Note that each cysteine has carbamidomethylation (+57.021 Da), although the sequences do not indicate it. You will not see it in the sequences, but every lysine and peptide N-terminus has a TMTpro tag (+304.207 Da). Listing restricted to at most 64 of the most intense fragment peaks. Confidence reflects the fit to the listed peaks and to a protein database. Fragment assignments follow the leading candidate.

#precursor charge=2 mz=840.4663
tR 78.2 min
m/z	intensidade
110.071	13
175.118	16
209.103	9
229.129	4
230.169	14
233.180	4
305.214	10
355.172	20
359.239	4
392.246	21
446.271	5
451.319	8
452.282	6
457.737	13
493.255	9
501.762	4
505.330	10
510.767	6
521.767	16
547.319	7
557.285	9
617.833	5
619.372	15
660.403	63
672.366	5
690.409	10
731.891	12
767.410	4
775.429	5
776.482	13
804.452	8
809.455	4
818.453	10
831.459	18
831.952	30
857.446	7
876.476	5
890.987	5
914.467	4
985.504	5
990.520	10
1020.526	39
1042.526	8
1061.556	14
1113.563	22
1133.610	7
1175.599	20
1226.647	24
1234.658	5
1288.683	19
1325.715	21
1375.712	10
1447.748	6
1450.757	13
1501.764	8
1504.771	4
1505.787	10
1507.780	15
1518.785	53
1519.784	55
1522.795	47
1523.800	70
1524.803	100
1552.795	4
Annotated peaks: y6 (660.40) | b7 (1020.53) | precursor-NH3++ (831.95) | b1 (392.25) | y11 (1175.60) | y12 (1288.68) | precursor-H2O++ (831.46) | y1 (175.12) | b3 (619.37) | y10 (1061.56) | whole tag (305.21) | b4 (690.41) | y9 (990.52) | b2 (505.33) | b5 (804.45) | b8 (1133.61) | y5 (547.32) | y8 (876.48) | y4 (446.27) | y7 (775.43) | b9 (1234.66) | y2-NH3 (229.13) | y3 (359.24)
Best match: SLNANTDITSLAR
Certainty: 99%
Next best: none
Modified residues: only the fixed ones; Elemental formula: C64[13C]7H123N19[15N]2O25; Cleavages seen: 11 of 12; Species: Homo sapiens; Order taken from the database: L11-A12

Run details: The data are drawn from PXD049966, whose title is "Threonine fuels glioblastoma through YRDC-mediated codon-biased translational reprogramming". Sampled organism(s): Homo sapiens. Digest: trypsin. Note that the data were acquired on Orbitrap Fusion Lumos with HCD fragmentation.